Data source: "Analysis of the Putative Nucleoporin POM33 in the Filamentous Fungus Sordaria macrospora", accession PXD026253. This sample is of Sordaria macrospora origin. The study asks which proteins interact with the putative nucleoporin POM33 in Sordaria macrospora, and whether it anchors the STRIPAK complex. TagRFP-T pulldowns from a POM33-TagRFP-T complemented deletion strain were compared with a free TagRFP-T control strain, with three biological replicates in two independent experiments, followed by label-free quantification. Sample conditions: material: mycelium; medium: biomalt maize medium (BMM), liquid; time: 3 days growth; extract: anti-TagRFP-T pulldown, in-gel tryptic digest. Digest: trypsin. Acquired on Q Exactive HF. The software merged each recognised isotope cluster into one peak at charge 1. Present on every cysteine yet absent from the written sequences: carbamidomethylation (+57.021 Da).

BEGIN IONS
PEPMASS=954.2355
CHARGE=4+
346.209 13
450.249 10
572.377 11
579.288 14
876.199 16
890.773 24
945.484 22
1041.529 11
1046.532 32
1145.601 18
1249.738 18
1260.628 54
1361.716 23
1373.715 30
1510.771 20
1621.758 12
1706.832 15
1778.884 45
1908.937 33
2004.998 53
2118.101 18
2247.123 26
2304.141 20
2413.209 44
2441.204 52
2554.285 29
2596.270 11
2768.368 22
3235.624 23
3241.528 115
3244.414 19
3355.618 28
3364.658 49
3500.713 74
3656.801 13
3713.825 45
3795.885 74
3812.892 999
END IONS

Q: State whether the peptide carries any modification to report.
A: None to report.

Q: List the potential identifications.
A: VGGVHEIGLDRIDSEEAQVIEGHLDVTEEDLLQAK
Reliability: very strong, 99%
Other contenders: none in contention

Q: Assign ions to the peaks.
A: 346.21 (y3); 572.38 (y5); 945.48 (y8); 1046.53 (y9); 1145.60 (y10); 1260.63 (y11); 1373.72 (y12); 1510.77 (y13); 1041.53 (y28+++); 3235.62 (y29); 3364.66 (y30); 450.25 (b5); 579.29 (b6); 1361.72 (b13); 1706.83 (b16); 2005.00 (b19); 2247.12 (b21); 2304.14 (b22); 2441.20 (b23); 2554.29 (b24); 2768.37 (b26); 3355.62 (b31); 2413.21 (a23)

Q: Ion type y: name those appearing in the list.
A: y3, y5, y8, y9, y10, y11, y12, y13, y28, y29 and y30.

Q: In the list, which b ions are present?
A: b5, b6, b13, b16, b19, b21, b22, b23, b24, b26 and b31.

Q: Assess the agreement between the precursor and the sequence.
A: The computed m/z is 954.2340; the error is therefore +1.6 ppm.

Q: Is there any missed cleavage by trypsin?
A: 1 altogether: after R11.